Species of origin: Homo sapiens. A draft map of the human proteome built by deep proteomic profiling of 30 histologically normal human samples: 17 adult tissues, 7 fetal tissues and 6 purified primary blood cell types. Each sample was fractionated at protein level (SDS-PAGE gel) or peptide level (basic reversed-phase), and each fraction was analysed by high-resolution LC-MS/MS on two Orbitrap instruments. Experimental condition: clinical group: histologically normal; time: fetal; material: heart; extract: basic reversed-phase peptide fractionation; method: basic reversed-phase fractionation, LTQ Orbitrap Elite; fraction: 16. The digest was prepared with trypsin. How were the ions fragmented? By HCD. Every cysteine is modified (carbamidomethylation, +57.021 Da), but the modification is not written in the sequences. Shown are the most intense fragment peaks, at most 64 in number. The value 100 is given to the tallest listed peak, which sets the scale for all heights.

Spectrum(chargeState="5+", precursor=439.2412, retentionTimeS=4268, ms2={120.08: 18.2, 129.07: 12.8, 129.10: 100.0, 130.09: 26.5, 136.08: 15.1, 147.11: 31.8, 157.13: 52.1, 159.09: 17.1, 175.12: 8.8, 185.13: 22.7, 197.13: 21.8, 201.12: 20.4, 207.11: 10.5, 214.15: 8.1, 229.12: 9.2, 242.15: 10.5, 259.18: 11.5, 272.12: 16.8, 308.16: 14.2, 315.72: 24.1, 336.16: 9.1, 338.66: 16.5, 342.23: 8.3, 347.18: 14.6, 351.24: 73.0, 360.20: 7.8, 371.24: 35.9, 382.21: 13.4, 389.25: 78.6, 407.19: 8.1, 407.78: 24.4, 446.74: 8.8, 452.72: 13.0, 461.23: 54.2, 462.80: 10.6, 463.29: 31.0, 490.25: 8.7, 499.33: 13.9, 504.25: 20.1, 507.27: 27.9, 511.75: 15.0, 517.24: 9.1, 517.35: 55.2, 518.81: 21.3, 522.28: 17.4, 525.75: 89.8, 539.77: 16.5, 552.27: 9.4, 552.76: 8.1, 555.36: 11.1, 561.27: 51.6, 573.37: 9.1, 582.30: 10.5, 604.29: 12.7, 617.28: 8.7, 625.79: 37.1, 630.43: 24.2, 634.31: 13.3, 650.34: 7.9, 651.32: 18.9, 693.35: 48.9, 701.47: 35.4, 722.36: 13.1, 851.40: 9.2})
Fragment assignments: 129.10: y1-H2O+; 130.09: y1-NH3+; 147.11: y1+; 157.13: internal-IA-CO; 185.13: internal-IA; 201.12: internal-LD-CO; 214.15: internal-LQ-CO; 229.12: internal-LD; 242.15: internal-LQ; 259.18: y5++; 272.12: b2+; 315.72: y6++; 338.66: b5-NH3++; 347.18: b5++; 351.24: y7++; 371.24: y4-H2O+; 389.25: y4+; 407.78: y8++; 452.72: b7-NH3++; 461.23: b7++; 463.29: y9-NH3++; 517.24: b8-NH3++; 517.35: y5+; 522.28: internal-HRLD; 525.75: b8++; 552.27: b9-H2O++; 552.76: b9-NH3++; 561.27: b9++; 617.28: b10-NH3++; 625.79: b10++; 630.43: y6+; 693.35: b5+; 701.47: y7+
Candidate sequences:
- [Carbamyl]-DLQHRLDEAEQIALKGGKK | 0.50
- [Carbamyl]-DLQHRLDEAEQLALKGGKK | 0.50